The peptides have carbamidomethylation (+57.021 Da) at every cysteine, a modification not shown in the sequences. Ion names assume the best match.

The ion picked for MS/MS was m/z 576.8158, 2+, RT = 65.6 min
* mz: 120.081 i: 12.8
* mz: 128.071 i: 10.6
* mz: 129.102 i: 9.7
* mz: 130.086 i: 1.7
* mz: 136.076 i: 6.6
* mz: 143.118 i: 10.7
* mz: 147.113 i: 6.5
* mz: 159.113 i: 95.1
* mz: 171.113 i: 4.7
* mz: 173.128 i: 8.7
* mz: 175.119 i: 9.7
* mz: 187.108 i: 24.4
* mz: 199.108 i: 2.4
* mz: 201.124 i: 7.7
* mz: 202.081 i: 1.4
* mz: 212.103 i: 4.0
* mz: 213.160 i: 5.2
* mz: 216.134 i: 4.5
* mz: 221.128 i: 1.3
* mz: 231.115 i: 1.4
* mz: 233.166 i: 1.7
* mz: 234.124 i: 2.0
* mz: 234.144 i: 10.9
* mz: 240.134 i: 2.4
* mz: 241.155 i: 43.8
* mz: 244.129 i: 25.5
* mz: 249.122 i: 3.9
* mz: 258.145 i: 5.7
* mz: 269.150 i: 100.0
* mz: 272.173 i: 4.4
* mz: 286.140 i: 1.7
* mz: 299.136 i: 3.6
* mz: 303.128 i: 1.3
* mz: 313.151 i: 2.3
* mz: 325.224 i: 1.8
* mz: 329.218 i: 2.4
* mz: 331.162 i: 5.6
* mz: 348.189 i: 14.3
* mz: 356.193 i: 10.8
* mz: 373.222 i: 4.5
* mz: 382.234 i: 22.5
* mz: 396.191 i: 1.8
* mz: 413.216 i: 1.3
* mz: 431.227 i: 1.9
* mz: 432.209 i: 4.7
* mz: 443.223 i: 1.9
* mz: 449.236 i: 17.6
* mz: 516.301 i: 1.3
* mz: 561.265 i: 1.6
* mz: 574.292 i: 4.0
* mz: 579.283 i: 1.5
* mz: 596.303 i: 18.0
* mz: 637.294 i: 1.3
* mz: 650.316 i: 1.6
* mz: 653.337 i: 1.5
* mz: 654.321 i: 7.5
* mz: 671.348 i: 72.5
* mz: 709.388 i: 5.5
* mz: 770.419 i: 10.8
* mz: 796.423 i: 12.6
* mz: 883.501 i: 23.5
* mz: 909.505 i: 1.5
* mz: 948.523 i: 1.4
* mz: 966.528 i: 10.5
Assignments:
147.113,y1
234.144,y2
348.189,y3
449.236,y4
596.303,y5
709.388,y6
796.423,y7
909.505,y8
966.528,y9
187.108,b2
244.129,b3
129.102,y1-H2O
130.086,y1-NH3
331.162,y3-NH3
431.227,y4-H2O
432.209,y4-NH3
579.283,y5-NH3
948.523,y9-H2O
159.113,a2
216.134,a3
240.134,int(GLS-H2O)
258.145,int(GLS)
303.128,int(TNS)
120.081,imm. F
Possible peptides: {"SVGLSIFTNSK": 0.99}
PTMs: none
Chemical formula: C51H85N13O17
Bond coverage: 9 of 10
Precursor neutral mass: 1151.617 Da

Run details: Enzyme: trypsin. Measured on Q Exactive.